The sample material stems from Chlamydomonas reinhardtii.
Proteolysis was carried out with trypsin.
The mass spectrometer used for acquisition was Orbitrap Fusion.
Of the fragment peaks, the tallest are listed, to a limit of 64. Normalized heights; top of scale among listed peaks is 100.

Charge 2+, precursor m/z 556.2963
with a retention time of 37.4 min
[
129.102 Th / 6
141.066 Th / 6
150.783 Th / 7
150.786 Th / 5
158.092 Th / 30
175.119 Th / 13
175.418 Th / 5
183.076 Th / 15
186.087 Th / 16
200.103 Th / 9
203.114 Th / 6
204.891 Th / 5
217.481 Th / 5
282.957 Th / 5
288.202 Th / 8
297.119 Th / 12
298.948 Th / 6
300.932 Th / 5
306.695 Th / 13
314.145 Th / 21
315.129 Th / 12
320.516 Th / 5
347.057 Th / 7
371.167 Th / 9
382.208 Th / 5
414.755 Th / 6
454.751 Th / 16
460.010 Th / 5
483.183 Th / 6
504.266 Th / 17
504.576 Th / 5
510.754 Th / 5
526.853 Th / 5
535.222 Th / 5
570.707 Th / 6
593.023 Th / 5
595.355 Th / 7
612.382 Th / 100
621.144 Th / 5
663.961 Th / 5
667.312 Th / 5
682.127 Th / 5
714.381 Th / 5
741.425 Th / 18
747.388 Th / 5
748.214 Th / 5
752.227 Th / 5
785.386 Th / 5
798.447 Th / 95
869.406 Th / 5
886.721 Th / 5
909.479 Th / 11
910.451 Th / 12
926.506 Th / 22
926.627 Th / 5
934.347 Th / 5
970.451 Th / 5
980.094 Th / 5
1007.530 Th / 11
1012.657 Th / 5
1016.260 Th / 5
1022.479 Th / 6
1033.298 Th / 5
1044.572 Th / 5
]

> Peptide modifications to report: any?
No, none to report.

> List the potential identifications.
1. NAQGEPVQIR: 99%

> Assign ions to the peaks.
612.382 y(5)
798.447 y(7)
158.092 a(2)
926.506 y(8)
314.145 b(3)
741.425 y(6)
186.087 b(2)
454.751 y(8)-H2O++
306.695 y(5)++
175.119 y(1)
315.129 internal-QGE
297.119 b(3)-NH3
909.479 y(8)-NH3
200.103 internal-AQ
371.167 b(4)
288.202 y(2)
595.355 y(5)-NH3
483.183 b(5)-NH3

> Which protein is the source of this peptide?
guanylate cyclase (CHLRE_16g649050v5, A0A2K3CSP9), residues 512 to 521.

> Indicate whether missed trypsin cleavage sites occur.
It has none.

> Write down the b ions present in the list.
b2, b3 and b4.